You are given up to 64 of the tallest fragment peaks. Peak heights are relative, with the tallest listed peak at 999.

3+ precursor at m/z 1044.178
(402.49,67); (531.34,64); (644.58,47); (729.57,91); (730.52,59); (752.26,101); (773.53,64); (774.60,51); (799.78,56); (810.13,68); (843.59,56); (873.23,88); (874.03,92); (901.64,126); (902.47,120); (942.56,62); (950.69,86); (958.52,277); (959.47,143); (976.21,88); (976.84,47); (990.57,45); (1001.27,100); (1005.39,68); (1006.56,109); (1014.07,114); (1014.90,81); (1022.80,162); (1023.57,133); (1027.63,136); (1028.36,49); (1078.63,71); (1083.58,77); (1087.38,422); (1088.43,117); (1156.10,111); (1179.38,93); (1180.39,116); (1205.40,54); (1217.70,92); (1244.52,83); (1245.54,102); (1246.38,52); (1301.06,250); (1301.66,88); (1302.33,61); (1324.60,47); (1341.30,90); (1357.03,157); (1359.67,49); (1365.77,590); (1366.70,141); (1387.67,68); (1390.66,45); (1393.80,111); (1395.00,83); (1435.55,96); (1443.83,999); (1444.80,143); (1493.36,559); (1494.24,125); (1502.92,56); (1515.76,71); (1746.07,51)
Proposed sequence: AVM(ox)QEANSADREALLEGLEEGQEIEGVVK [fairly confident, 90%]
Formula: C130H216N36O51S
Calculated monoisotopic mass: 3129.5136 Da
Bonds covered: 10 of 28
Neutral mass: 3129.512 Da
Peak annotations: 402.49 [y4] | 531.34 [y5] | 644.58 [y6] | 752.26 [b14²⁺] | 773.53 [y7] | 873.23 [b16²⁺] | 901.64 [y8 or b17²⁺] | 958.52 [y9] | 959.47 [y9+i] | 1005.39 [a10] | 1022.80 [b19²⁺] | 1087.38 [y10 or b20²⁺] | 1179.38 [b22²⁺] | 1244.52 [b23²⁺] | 1301.06 [b24²⁺] | 1301.66 [b12-NH3] | 1393.80 [b26²⁺] | 1502.92 [b14] | 1515.76 [y14]

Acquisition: Organisms in this study: Bathymodiolus thermophilus and Bathymodiolus azoricus. Protease used: trypsin. Fragment tolerance: 0.5 m/z.